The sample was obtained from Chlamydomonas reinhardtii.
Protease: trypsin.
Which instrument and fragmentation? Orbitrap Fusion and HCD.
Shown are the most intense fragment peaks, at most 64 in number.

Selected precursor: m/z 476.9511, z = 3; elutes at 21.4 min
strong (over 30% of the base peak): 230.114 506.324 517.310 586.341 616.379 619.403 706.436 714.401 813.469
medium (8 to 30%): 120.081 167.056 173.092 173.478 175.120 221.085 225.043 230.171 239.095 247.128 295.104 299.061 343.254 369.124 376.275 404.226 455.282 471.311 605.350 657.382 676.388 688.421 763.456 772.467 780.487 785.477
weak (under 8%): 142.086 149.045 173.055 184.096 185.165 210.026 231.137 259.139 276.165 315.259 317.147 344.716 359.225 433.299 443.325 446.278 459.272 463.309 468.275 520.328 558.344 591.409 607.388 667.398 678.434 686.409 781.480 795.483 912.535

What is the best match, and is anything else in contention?
[TMT6plex]-LQDAGVVLQTR (confidence 99%)

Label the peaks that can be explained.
{"175.120": "y1", "230.114": "QT internal", "230.171": "tag ion", "259.139": "y2-NH3", "276.165": "y2", "315.259": "a1", "343.254": "b1", "404.226": "y3", "471.311": "b2", "517.310": "y4", "558.344": "a3", "586.341": "b3", "616.379": "y5", "657.382": "b4", "686.409": "a5", "714.401": "b5", "772.467": "y7", "785.477": "a6", "813.469": "b6", "912.535": "b7"}

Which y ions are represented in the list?
y1, y2, y3, y4, y5 and y7.

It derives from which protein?
Uncharacterized protein (CHLRE_17g741950v5, A0A2K3CRT2), residues 140 to 150.

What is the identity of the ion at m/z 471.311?
Ion b2 is the peak at m/z 471.311: the first 2 residues (LQ), charge 1+.

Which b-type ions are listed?
b1, b2, b3, b4, b5, b6 and b7.